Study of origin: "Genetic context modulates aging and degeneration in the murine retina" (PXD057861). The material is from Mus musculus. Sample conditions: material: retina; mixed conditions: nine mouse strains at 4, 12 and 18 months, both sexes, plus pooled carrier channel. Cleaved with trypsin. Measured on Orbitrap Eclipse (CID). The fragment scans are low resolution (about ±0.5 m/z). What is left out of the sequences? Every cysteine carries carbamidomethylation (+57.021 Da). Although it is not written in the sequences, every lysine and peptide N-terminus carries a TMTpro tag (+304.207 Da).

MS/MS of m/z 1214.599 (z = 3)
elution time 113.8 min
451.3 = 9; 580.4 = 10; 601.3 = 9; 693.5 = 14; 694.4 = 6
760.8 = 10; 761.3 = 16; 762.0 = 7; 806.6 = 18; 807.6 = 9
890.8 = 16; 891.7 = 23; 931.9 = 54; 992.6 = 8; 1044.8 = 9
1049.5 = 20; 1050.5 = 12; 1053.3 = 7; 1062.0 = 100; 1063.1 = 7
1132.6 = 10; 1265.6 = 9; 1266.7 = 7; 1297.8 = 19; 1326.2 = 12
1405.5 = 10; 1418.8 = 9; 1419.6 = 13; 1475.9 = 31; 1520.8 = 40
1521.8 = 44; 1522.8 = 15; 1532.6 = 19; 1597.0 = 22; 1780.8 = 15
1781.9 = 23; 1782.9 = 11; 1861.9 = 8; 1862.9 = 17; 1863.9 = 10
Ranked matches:
1. YLHTALESVSN[Deamidated]PEDPECESEGWLLEK, 85%
Mods: deamidation on N11 | Monoisotopic mass: 3640.7740 Da | Share of listed intensity explained: 62% | Backbone bonds with an ion: 11 of 25 | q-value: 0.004 | Measured neutral mass: 3640.775 Da | Order taken from the database: Y1-E7, S8-N11, P12-D14, P15-E16, C17-E18, S19-E20
Peaks accounted for: 451.3: y1, 580.4: y2, 693.5: y3, 806.6: y4, 992.6: y5, 1049.5: y6, 1265.6: y8, 1780.8: y12, 1062.0: y15^2, 1132.6: b7, 1520.8: b11, 761.3: b11^2, 1861.9: b14, 931.9: b14^2, 1044.8: b16^2, 1418.8: b22^2, 601.3: b8-H2O^2, 694.4: y3 iso1, 807.6: y4 iso1, 1050.5: y6 iso1, 1266.7: y8 iso1, 1521.8: b11 iso1